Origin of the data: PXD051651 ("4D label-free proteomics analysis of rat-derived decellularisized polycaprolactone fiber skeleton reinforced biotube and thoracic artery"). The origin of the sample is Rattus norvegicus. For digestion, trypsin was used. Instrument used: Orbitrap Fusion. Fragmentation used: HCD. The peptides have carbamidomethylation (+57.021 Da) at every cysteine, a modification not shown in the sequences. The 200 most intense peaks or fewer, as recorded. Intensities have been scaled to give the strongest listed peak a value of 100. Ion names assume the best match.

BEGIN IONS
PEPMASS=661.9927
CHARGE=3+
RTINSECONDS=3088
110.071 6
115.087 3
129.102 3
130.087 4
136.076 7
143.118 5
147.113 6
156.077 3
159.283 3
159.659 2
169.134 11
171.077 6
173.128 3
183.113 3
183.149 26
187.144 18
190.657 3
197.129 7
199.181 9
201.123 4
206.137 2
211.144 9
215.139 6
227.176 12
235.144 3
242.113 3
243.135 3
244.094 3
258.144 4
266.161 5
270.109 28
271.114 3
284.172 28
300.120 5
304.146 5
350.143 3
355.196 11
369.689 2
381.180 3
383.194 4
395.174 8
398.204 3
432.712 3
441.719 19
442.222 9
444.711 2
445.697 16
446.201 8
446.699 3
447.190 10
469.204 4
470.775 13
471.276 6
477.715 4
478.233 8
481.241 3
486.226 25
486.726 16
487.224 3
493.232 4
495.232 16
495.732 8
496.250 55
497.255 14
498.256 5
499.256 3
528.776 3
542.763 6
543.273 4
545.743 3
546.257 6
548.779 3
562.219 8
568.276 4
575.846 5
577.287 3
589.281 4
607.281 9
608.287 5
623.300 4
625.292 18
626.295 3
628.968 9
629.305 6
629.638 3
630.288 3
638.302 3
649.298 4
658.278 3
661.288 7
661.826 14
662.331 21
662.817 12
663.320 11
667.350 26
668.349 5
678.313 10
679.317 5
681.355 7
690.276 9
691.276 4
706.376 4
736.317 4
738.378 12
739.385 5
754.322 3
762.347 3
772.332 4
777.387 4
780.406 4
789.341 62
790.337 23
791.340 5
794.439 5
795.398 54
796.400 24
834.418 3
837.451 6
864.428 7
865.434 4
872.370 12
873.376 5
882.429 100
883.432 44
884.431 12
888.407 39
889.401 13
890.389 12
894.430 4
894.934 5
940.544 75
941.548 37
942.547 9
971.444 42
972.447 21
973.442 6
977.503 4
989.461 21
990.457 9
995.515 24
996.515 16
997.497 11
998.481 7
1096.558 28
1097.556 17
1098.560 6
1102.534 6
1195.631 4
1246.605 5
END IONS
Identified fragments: 147.113 y1 +K; 284.172 y2 +H; 496.250 y4 +PD; 625.292 y5 +E; 738.378 y6 +L; 369.689 y6(2+); 795.398 y7 +G; 398.204 y7(2+); 882.429 y8 +S; 441.719 y8(2+); 995.515 y9 +I; 1096.558 y10 +T; 548.779 y10(2+); 1195.631 y11 +V; 894.430 y16(2+); 628.968 y17(3+) +P; 197.129 b2 +VP; 546.257 b5 +GYE; 789.341 b7 +DQ; 888.407 b8 +V; 989.461 b9 +T; 1102.534 b10 +I; 1246.605 b12 +SG; 129.102 y1-H2O; 130.087 y1-NH3; 266.161 y2-H2O; 607.281 y5-H2O; 304.146 y5-H2O(2+); 777.387 y7-H2O; 864.428 y8-H2O; 432.712 y8-H2O(2+); 977.503 y9-H2O; 971.444 b9-H2O; 169.134 a2; 173.128 VT-CO internal; 183.113 VT-H2O internal; 187.144 TI-CO internal; 201.123 VT internal; 215.139 TI internal; 243.135 LE internal; 244.094 DQ internal; 258.144 ISG internal; 350.143 PDH internal; 447.190 PGYE internal; 690.276 PGYEDQ internal; 110.071 H immonium; 136.076 Y immonium; 442.222 y8(2+) iso1; 497.255 y4 iso1; 498.256 y4 iso2; 608.287 y5-H2O iso1; 626.295 y5 iso1; 629.305 y17(3+) iso1; 629.638 y17(3+) iso2; 691.276 PGYEDQ internal iso1; 739.385 y6 iso1; 790.337 b7 iso1; 791.340 b7 iso2; 796.400 y7 iso1; 865.434 y8-H2O iso1; 883.432 y8 iso1; 884.431 y8 iso2; 894.934 y16(2+) iso1; 972.447 b9-H2O iso1; 973.442 b9-H2O iso2; 990.457 b9 iso1; 996.515 y9 iso1; 1097.556 y10 iso1; 1098.560 y10 iso2
Ranked matches:
  VPGYEDQVTISGLEPDHK: confident
Formula: C87H134N22O31
Mass error: -1.1 ppm
Bond coverage: 13 of 17
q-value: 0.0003
Residues whose order the peaks leave open: G3-E5, D6-Q7, P15-D16